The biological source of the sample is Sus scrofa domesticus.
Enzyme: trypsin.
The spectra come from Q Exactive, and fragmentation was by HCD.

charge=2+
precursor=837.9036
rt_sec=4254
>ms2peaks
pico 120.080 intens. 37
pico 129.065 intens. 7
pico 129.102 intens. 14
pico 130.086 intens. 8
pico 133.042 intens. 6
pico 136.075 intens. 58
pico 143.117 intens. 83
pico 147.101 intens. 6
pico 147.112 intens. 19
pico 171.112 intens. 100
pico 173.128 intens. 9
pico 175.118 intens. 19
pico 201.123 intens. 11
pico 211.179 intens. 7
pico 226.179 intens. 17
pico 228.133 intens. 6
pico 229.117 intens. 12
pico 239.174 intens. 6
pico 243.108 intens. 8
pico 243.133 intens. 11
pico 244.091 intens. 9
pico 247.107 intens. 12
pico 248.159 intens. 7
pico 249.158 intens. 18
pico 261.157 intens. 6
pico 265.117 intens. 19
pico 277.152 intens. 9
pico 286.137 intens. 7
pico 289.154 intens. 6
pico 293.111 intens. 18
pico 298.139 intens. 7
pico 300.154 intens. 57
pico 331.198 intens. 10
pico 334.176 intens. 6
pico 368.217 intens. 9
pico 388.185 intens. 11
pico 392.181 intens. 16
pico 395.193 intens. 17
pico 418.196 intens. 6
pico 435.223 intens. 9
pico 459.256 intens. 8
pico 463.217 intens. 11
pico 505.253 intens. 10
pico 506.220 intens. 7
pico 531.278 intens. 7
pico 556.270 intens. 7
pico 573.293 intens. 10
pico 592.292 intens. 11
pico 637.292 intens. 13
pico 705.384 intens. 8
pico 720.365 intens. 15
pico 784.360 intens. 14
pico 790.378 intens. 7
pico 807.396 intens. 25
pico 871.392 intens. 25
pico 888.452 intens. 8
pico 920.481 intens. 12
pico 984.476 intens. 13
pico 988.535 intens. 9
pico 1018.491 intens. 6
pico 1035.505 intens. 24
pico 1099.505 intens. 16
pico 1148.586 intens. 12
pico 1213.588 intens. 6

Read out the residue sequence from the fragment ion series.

Precursor: m/z 837.9036; charge: 2+; neutral mass: 1673.793 Da.

y series, C-terminal residue first, counted from water plus a proton (19.018):
y1 147.112: +128.094 = K
y2 248.159: +101.047 = T
y3 395.193: +147.034 = M(+15.99)
y5 637.292: +242.099 = a gap consistent with N + Q
y6 784.360: +147.068 = F
y7 871.392: +87.032 = S
y8 984.476: +113.084 = L/I
y9 1099.505: +115.029 = D
Spacing between the final y ion and MH+: 575.29 = unidentified residues

b series read N-terminus first; origin at a proton (1.007):
b2 171.112: +170.105 = a gap consistent with A + V, or G + L/I
b3 300.154: +129.042 = E
b4 463.217: +163.063 = Y

b 463.217 plus y 1099.505 differs from the neutral mass plus two protons by 113.09 = L/I

Putting the steps together: (170.105 Da)EYLDLSF(242.099 Da)M(ox)TK. This is not a full sequence. Any L could be I.

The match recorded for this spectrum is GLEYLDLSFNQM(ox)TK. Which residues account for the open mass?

170.105 = GL (calculated 170.106)
242.099 = NQ (calculated 242.102)
Peptide mass: 1673.797 Da (calculated).

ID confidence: very strong, 99%
Interpreted peaks: b2 = 171.112 | a2 = 143.117 | Imm-Y = 136.075 | b3 = 300.154 | Imm-F = 120.080 | y7 = 871.392 | y7-CH4SO = 807.396 | y9-CH4SO = 1035.505 | y1 = 147.112 | EY-CO internal = 265.117 | YL-CO internal = 249.158 | EY internal = 293.111 | y3 = 395.193 | y9 = 1099.505 | YLD internal = 392.181 | y6-CH4SO = 720.365 | y6 = 784.360 | y1-H2O = 129.102 | y5 = 637.292 | y8 = 984.476 | LD internal = 229.117 | y8-CH4SO = 920.481 | y10-CH4SO = 1148.586 | LS internal = 201.123 | LE internal = 243.133 | b4 = 463.217 | y5-CH4SO = 573.293 | y3-CH4SO = 331.198 | a4 = 435.223 | YL internal = 277.152 | LS-CO internal = 173.128 | y1-NH3 = 130.086 | y4-CH4SO = 459.256 | NQ internal = 243.108 | y4-NH3 = 506.220 | y2 = 248.159